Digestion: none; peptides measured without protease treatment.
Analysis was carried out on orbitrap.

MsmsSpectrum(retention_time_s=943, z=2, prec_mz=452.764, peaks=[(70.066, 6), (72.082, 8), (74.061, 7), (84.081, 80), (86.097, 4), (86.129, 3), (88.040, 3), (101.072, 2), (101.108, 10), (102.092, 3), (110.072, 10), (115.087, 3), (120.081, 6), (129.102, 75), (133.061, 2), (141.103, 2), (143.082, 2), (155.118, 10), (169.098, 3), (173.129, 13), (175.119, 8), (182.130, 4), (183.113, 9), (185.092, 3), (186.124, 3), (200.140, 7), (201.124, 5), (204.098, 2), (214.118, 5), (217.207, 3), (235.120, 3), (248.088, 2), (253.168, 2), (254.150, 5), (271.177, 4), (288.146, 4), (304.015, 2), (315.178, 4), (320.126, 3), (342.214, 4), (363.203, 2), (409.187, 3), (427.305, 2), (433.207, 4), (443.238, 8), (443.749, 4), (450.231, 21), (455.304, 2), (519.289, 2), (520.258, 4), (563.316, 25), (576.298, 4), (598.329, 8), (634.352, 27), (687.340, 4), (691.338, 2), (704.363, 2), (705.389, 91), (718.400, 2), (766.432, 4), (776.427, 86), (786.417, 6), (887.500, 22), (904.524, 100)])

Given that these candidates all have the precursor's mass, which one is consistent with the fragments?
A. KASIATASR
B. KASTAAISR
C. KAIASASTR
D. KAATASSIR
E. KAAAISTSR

Answer: E
Matched ions (b and y): 4 for A, 4 for B, 5 for C, 6 for D and 11 for E.

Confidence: 0.99
Peak identities: 74.061: Imm-T | 84.081: Imm-K-NH3 | 86.097: Imm-L/I | 101.108: a(1) | 115.087: internal AA-CO | 143.082: internal AA | 173.129: internal IS-CO | 175.119: y(1) | 182.130: b(2)-H2O | 183.113: b(2)-NH3 | 200.140: b(2) | 201.124: internal IS | 214.118: internal AAA | 253.168: b(3)-H2O | 254.150: b(3)-NH3 | 271.177: b(3) | 342.214: b(4) | 363.203: y(3) | 427.305: a(5) | 433.207: y(4)-NH3 | 450.231: y(4) | 455.304: b(5) | 563.316: y(5) | 634.352: y(6) | 705.389: y(7) | 776.427: y(8) | 904.524: precursor